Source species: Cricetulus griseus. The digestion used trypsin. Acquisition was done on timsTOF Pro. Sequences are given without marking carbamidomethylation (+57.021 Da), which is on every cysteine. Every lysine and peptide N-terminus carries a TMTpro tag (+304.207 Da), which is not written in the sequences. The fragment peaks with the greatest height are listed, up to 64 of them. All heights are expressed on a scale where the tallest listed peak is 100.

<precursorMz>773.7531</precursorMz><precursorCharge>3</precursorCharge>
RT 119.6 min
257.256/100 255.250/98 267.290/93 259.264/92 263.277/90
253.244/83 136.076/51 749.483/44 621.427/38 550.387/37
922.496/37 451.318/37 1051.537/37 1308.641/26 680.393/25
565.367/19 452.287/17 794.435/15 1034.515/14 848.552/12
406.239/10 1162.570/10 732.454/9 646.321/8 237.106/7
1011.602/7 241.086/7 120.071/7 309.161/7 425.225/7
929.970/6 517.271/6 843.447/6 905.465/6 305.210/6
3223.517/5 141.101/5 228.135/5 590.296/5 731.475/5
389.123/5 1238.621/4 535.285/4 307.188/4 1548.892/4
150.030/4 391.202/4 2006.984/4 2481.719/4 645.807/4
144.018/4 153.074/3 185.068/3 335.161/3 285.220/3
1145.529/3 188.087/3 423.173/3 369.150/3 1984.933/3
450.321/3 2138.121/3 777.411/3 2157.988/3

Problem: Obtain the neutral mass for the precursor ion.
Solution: 2318.237 Da, the result of (m/z minus 1.00728) times 3.

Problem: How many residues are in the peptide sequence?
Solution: It has 14 residues.

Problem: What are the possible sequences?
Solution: FIDNQEQEYVQAVK (0.99)

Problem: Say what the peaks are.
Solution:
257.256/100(?) 255.250/98(?) 267.290/93(?) 259.264/92(?) 263.277/90(?)
253.244/83(?) 136.076/51(Imm-Y) 749.483/44(y4) 621.427/38(y3) 550.387/37(y2)
922.496/37(b5) 451.318/37(y1) 1051.537/37(b6) 1308.641/26(b8) 680.393/25(b3)
565.367/19(b2) 452.287/17(b1) 794.435/15(b4) 1034.515/14(b6-NH3) 848.552/12(y5)
406.239/10(?) 1162.570/10(b7-NH3) 732.454/9(y4-NH3) 646.321/8(?) 237.106/7(?)
1011.602/7(?) 241.086/7(?) 120.071/7(?) 309.161/7(?) 425.225/7(?)
929.970/6(?) 517.271/6(?) 843.447/6(?) 905.465/6(b5-NH3) 305.210/6(?)
3223.517/5(?) 141.101/5(?) 228.135/5(?) 590.296/5(?) 731.475/5(y4-H2O)
389.123/5(?) 1238.621/4(?) 535.285/4(?) 307.188/4(?) 1548.892/4(?)
150.030/4(?) 391.202/4(?) 2006.984/4(?) 2481.719/4(?) 645.807/4(?)
144.018/4(?) 153.074/3(?) 185.068/3(?) 335.161/3(?) 285.220/3(?)
1145.529/3(?) 188.087/3(?) 423.173/3(?) 369.150/3(?) 1984.933/3(?)
450.321/3(?) 2138.121/3(?) 777.411/3(b4-NH3) 2157.988/3(?)

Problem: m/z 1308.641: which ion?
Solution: The peak at m/z 1308.641 is the ion b8, which here means the first 8 residues (FIDNQEQE), charge 1+.

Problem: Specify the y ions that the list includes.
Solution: y1, y2, y3, y4 and y5.

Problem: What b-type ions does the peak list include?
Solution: b1, b2, b3, b4, b5, b6 and b8.

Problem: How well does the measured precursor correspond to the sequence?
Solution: Using the theoretical m/z of 773.7541, one obtains an error of -1.2 ppm.